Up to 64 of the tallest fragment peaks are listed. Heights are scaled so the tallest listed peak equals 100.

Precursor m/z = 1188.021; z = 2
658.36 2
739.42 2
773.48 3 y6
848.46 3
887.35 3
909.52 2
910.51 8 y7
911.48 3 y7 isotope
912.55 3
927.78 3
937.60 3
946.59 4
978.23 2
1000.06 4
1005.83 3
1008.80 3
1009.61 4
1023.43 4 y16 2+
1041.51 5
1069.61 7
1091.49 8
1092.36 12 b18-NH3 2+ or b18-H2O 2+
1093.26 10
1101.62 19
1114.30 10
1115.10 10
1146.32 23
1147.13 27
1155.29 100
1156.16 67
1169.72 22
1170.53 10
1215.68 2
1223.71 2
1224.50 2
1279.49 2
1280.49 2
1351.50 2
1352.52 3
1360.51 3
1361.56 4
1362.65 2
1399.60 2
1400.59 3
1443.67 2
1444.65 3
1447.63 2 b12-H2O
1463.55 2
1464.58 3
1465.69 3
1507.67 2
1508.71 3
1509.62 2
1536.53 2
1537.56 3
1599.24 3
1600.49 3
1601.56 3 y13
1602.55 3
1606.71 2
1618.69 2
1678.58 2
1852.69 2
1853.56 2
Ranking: {"LSEPW(+31.99)EGDFQEDHNANLWR": 0.35}

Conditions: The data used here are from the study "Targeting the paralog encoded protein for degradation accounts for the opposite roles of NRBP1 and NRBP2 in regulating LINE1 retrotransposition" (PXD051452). Sample: Homo sapiens. The sample: strain: MCF-7; material: cells; extract: immunoprecipitate, in-gel trypsin digest. The protease here was trypsin. The fragment scans are low resolution (about ±0.5 m/z).